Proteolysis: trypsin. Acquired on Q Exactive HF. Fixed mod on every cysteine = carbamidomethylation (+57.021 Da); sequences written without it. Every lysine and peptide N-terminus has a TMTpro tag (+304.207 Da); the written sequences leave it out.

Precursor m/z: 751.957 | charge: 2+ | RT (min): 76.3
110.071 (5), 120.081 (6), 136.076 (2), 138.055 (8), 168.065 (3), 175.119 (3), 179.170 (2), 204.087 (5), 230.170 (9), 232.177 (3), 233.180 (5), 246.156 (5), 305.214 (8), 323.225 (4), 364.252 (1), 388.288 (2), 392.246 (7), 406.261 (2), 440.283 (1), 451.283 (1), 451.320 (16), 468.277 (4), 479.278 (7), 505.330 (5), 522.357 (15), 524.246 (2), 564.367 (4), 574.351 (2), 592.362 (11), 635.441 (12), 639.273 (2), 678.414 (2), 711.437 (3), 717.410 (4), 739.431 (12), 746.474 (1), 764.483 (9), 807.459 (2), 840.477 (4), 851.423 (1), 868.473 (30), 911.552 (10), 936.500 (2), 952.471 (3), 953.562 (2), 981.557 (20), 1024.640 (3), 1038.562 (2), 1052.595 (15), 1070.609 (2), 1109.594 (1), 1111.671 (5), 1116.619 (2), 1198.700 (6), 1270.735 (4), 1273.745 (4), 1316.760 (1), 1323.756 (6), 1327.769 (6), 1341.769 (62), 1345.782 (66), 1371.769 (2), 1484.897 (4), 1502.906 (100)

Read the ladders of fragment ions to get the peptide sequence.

The precursor at m/z 751.957, charge 2+, has a neutral mass of 1501.899 Da.

The y series is read from the C-terminus and starts from water plus a proton (19.018):
y1 451.320: +432.302 = K(+304.21)
y2 522.357: +71.037 = A
y3 635.441: +113.084 = L/I
y4 764.483: +129.042 = E
y5 911.552: +147.069 = F
y6 1024.640: +113.088 = L/I
y7 1111.671: +87.031 = S
Step from the final y ion to the whole peptide (MH+): 391.24 = S with the terminal +304.21

b series, reading in from the N-terminus, initial value a proton (1.007):
b1 392.246: +391.239 = S with the terminal +304.21
b2 479.278: +87.032 = S
b3 592.362: +113.084 = L/I
b4 739.431: +147.069 = F
b5 868.473: +129.042 = E
b6 981.557: +113.084 = L/I
b7 1052.595: +71.038 = A
Last b -> MH+ - H2O (whole peptide): 432.30 = K(+304.21)

For the matched peptide, SSLFELAK, the calculated mass is 1501.900 Da. The ladders do not distinguish L from I.

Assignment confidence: 0.99
Annotation:
1502.906 precursor
868.473 b5
981.557 b6
451.320 y1
1052.595 b7
522.357 y2
739.431 b4
635.441 y3
592.362 b3
911.552 y5
764.483 y4
305.214 cleaved tag
479.278 b2
392.246 b1
120.081 immonium F
1111.671 y7
505.330 y2-17
564.367 a3
840.477 a5
1024.640 y6
711.437 a4
953.562 a6
574.351 b3-18
746.474 y4-18
451.283 a2
364.252 a1